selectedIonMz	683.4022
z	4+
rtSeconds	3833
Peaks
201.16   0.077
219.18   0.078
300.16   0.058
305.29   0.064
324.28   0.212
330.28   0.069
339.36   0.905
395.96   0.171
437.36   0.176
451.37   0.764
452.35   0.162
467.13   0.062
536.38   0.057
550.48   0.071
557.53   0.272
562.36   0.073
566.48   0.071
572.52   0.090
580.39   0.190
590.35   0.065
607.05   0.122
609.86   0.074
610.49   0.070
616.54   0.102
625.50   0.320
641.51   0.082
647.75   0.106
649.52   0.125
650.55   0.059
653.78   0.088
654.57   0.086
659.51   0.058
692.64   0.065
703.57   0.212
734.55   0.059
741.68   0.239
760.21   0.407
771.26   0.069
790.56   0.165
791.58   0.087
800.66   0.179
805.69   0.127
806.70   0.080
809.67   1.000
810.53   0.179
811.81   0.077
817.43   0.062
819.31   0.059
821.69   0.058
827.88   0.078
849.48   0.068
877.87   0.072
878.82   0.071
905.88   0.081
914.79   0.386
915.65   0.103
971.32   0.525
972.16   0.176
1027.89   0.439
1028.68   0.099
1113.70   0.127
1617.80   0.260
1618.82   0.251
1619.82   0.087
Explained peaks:
809.67 b13++
339.36 y3++
451.37 y1+
971.32 b16++
1027.89 b17++
760.21 b12++
914.79 b15++
625.50 b9++
557.53 y7++
1617.80 b13+
1618.82 b13+ 13C
741.68 y11++
703.57 b11++
580.39 y2+
800.66 b13-H2O++
395.96 y4++
790.56 y4+
452.35 y1+ 13C
1113.70 y7+
607.05 y8++
616.54 b9-H2O++
653.78 b10++
791.58 y4+ 13C
905.88 b15-H2O++ or b15-NH3++
201.16 b4++
562.36 y2-H2O+
817.43 b8+
300.16 b3+
659.51 y3-H2O+
Rank 1: [Acetyl]-AGETDGPFK[iTRAQ8plex]GVLVPILLPEK[iTRAQ8plex]
Confidence in the match: almost certain
Modified residues: acetylation on the N-terminus, an iTRAQ 8-plex tag on K9 and an iTRAQ 8-plex tag on K20; Formula: C113[13C]14H208N28[15N]2O35; Calculated monoisotopic mass: 2729.5829 Da; Precursor error: -1.2 ppm; Intensity explained: 71%; Bonds covered: 13 of 19; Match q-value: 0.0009; Measured neutral mass: 2729.580 Da

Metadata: The sample under study is from Rattus rattus. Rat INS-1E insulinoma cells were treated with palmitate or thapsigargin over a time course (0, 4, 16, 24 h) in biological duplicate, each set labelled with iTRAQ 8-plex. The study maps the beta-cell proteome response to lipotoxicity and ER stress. Conditions of this sample: material: INS-1E insulinoma cells; strain: INS-1E. enzyme=trypsin. Fragmentation: CID; instrument: LTQ Orbitrap Velos. MS2 resolution: low (0.5 m/z tolerance).